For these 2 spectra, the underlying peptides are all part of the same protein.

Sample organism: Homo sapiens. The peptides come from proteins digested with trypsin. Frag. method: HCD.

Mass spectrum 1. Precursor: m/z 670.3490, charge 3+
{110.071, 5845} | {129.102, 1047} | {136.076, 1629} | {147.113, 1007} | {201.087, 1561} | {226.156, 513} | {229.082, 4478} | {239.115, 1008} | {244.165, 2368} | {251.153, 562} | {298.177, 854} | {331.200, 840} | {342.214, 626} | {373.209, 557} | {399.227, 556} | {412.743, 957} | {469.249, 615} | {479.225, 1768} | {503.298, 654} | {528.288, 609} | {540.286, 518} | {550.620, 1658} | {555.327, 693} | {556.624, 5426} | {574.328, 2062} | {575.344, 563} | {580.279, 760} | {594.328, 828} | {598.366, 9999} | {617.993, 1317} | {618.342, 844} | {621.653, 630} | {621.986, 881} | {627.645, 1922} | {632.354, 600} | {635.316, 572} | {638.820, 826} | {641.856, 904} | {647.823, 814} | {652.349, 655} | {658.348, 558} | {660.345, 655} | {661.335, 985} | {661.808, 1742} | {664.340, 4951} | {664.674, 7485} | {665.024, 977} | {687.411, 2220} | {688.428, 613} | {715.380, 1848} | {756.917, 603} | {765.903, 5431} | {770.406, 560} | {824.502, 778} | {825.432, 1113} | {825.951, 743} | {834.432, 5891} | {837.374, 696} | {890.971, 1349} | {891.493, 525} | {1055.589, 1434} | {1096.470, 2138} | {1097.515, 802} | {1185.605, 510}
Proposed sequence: (+43.01)-NAIHTFVQSGSHLAAREK (99%)
Ion assignments:
{110.071, 5845} = immonium H | {129.102, 1047} = y1-H2O | {136.076, 1629} = ? | {147.113, 1007} = y1 | {201.087, 1561} = ? | {226.156, 513} = ? | {229.082, 4478} = ? | {239.115, 1008} = internal HT | {244.165, 2368} = ? | {251.153, 562} = ? | {298.177, 854} = ? | {331.200, 840} = ? | {342.214, 626} = ? | {373.209, 557} = ? | {399.227, 556} = ? | {412.743, 957} = y7++ | {469.249, 615} = ? | {479.225, 1768} = ? | {503.298, 654} = y4 | {528.288, 609} = y10++ | {540.286, 518} = ? | {550.620, 1658} = ? | {555.327, 693} = ? | {556.624, 5426} = y15+++ | {574.328, 2062} = y5 | {575.344, 563} = ? | {580.279, 760} = b5 | {594.328, 828} = ? | {598.366, 9999} = ? | {617.993, 1317} = y17+++ | {618.342, 844} = ? | {621.653, 630} = ? | {621.986, 881} = ? | {627.645, 1922} = ? | {632.354, 600} = ? | {635.316, 572} = ? | {638.820, 826} = ? | {641.856, 904} = y12++ | {647.823, 814} = ? | {652.349, 655} = ? | {658.348, 558} = ? | {660.345, 655} = ? | {661.335, 985} = ? | {661.808, 1742} = b12++ | {664.340, 4951} = prec-H2O+++ | {664.674, 7485} = prec-NH3+++ | {665.024, 977} = ? | {687.411, 2220} = y6 | {688.428, 613} = ? | {715.380, 1848} = y13++ | {756.917, 603} = ? | {765.903, 5431} = y14++ | {770.406, 560} = ? | {824.502, 778} = ? | {825.432, 1113} = y15-H2O++ | {825.951, 743} = ? | {834.432, 5891} = y15++ | {837.374, 696} = ? | {890.971, 1349} = y16++ | {891.493, 525} = ? | {1055.589, 1434} = ? | {1096.470, 2138} = ? | {1097.515, 802} = ? | {1185.605, 510} = ?

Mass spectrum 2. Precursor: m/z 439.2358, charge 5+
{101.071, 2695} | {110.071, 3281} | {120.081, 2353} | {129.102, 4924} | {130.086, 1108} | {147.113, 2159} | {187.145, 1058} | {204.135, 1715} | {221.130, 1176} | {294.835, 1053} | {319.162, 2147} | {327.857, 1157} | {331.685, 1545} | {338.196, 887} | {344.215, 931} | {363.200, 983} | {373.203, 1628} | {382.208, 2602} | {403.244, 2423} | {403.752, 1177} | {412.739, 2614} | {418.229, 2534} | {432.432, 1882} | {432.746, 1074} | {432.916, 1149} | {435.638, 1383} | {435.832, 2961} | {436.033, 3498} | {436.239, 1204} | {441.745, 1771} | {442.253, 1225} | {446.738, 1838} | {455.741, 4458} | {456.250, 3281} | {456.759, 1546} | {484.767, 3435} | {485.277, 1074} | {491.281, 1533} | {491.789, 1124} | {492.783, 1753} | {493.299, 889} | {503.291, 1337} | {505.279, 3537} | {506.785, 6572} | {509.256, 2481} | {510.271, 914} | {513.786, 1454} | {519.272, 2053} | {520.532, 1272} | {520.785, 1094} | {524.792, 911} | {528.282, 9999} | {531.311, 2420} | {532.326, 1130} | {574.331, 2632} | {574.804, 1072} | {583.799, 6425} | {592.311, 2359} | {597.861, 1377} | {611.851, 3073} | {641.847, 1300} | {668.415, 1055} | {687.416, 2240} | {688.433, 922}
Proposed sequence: PKN(+0.98)AIHTFVQSGSHLAAREK (99%)
Ion assignments:
{101.071, 2695} = immonium Q | {110.071, 3281} = immonium H | {120.081, 2353} = immonium F | {129.102, 4924} = y1-H2O | {130.086, 1108} = y1-NH3 | {147.113, 2159} = y1 | {187.145, 1058} = ? | {204.135, 1715} = ? | {221.130, 1176} = ? | {294.835, 1053} = ? | {319.162, 2147} = ? | {327.857, 1157} = ? | {331.685, 1545} = b6++ | {338.196, 887} = ? | {344.215, 931} = y6++ | {363.200, 983} = ? | {373.203, 1628} = b7-H2O++ | {382.208, 2602} = b7++ | {403.244, 2423} = ? | {403.752, 1177} = ? | {412.739, 2614} = y7++ | {418.229, 2534} = ? | {432.432, 1882} = ? | {432.746, 1074} = ? | {432.916, 1149} = ? | {435.638, 1383} = prec-H2O^5 | {435.832, 2961} = prec-NH3^5 | {436.033, 3498} = prec-NH3^5 isotope | {436.239, 1204} = ? | {441.745, 1771} = ? | {442.253, 1225} = ? | {446.738, 1838} = b8-H2O++ | {455.741, 4458} = b8++ | {456.250, 3281} = y8++ | {456.759, 1546} = ? | {484.767, 3435} = y9++ | {485.277, 1074} = y4-H2O | {491.281, 1533} = ? | {491.789, 1124} = ? | {492.783, 1753} = ? | {493.299, 889} = ? | {503.291, 1337} = y4 | {505.279, 3537} = b9++ | {506.785, 6572} = ? | {509.256, 2481} = ? | {510.271, 914} = ? | {513.786, 1454} = ? | {519.272, 2053} = y10-H2O++ | {520.532, 1272} = ? | {520.785, 1094} = ? | {524.792, 911} = ? | {528.282, 9999} = y10++ | {531.311, 2420} = ? | {532.326, 1130} = ? | {574.331, 2632} = y5 | {574.804, 1072} = ? | {583.799, 6425} = y11-NH3++ | {592.311, 2359} = y11++ | {597.861, 1377} = ? | {611.851, 3073} = ? | {641.847, 1300} = y12++ | {668.415, 1055} = ? | {687.416, 2240} = y6 | {688.433, 922} = ?

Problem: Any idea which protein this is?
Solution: Catalase (CAT, P04040).

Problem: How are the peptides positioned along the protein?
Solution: PKNAIHTFVQSGSHLAAREK (505-524), NAIHTFVQSGSHLAAREK (507-524).

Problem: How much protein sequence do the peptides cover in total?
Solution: The peptides include 20 of the 527 residues of the protein (4%).